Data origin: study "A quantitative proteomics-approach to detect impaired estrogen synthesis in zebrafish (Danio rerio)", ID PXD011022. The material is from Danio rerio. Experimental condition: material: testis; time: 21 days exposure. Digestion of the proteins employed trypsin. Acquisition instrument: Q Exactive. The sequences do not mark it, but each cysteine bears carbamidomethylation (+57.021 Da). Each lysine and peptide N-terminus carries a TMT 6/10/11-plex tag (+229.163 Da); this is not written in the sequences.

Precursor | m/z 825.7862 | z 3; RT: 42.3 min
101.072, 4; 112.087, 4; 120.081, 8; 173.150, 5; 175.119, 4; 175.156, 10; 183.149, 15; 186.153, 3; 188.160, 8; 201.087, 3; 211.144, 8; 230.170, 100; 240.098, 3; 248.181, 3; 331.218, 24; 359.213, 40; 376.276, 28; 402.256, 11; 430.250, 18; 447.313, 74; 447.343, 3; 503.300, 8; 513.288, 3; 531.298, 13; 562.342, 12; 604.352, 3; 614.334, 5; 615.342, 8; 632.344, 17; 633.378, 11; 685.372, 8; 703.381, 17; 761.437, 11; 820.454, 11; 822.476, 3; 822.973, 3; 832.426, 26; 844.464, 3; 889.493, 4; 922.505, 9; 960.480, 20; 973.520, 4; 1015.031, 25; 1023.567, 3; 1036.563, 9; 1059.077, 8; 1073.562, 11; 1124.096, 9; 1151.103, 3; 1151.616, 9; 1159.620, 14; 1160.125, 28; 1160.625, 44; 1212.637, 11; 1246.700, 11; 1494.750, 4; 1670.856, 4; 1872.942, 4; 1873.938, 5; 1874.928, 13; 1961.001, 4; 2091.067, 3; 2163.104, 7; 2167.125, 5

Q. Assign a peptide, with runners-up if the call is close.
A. EATTAEQLRPLFQQADAK
Estimated confidence: confident, 99%
Also possible: none

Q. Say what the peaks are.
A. 376.28 [y(1)], 447.31 [y(2)], 562.34 [y(3)], 633.38 [y(4)], 761.44 [y(5)], 889.49 [y(6)], 1036.56 [y(7)], 1246.70 [y(9)], 822.48 [y(12)^2+], 1023.57 [y(16)^2+], 1059.08 [y(17)^2+], 359.21 [b(1)], 430.25 [b(2)], 531.30 [b(3)], 632.34 [b(4)], 703.38 [b(5)], 832.43 [b(6)], 960.48 [b(7)], 1073.56 [b(8)], 615.34 [b(9)^2+], 1015.03 [b(16)^2+], 513.29 [b(3)-H2O], 614.33 [b(4)-H2O], 685.37 [b(5)-H2O], 1212.64 [b(9)-NH3], 331.22 [a(1)], 402.26 [a(2)], 503.30 [a(3)], 604.35 [a(4)], 183.15 [int(PL-CO)], 201.09 [int(AE)], 211.14 [int(PL)], 101.07 [Imm-Q], 112.09 [Imm-R-NH3], 120.08 [Imm-F], 230.17 [cleaved tag], 822.97 [y(12)^2+ isotope]

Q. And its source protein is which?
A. Betaine--homocysteine S-methyltransferase 1 (bhmt, Q32LQ4), residues 382 to 399.

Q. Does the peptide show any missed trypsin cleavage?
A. Zero missed sites.

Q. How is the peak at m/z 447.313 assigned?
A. What appears at m/z 447.313 is y(2), namely the last 2 residues (AK), charge 1+.